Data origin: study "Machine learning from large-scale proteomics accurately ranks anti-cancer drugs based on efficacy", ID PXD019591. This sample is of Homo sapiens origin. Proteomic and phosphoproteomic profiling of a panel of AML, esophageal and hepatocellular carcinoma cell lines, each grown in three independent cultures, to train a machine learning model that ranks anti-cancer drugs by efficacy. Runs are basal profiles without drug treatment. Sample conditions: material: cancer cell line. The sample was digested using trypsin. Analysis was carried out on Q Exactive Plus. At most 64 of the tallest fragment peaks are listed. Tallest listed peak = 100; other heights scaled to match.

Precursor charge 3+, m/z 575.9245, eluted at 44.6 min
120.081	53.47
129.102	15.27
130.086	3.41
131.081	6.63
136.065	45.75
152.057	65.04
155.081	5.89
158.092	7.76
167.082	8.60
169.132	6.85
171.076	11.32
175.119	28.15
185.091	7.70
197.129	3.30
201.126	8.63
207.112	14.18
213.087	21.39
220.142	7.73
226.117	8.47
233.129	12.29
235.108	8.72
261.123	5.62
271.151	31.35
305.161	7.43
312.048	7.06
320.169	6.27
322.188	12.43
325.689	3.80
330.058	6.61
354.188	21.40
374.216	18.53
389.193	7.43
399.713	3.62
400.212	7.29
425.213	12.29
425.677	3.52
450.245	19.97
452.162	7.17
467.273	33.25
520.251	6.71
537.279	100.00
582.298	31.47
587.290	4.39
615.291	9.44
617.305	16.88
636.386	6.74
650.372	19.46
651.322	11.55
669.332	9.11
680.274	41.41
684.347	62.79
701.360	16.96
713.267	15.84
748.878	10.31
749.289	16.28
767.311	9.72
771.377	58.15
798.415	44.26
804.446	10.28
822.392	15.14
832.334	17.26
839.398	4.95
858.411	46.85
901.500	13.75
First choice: RNT(+79.97)IDSTSSFSQFR (prob. 0.99)
Mods: phosphorylation on T3
Formula: C69H109N22O28P
Matched intensity: 54%
Cleavages seen: 11 of 13
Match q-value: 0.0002
Protein match: CDK5 and ABL1 enzyme substrate 1 (CABLES1, Q8TDN4)
Species: Homo sapiens
Order taken from the database: R1-N2, I4-D5
Peaks accounted for:
* 120.08 = imm(F)
* 158.09 = y1-NH3
* 175.12 = y1
* 207.11 = internal-SF-CO
* 235.11 = internal-SF
* 271.15 = b2
* 305.16 = y2-NH3
* 322.19 = y2
* 354.19 = b3-H3PO4
* 425.68 = b7-H2O++
* 450.25 = y3
* 452.16 = b3
* 467.27 = b4-H3PO4
* 520.25 = y4-NH3
* 537.28 = y4
* 582.30 = b5-H3PO4
* 669.33 = b6-H3PO4
* 680.27 = b5
* 684.35 = y5
* 749.29 = b6-H2O
* 767.31 = b6
* 771.38 = y6
* 858.41 = y7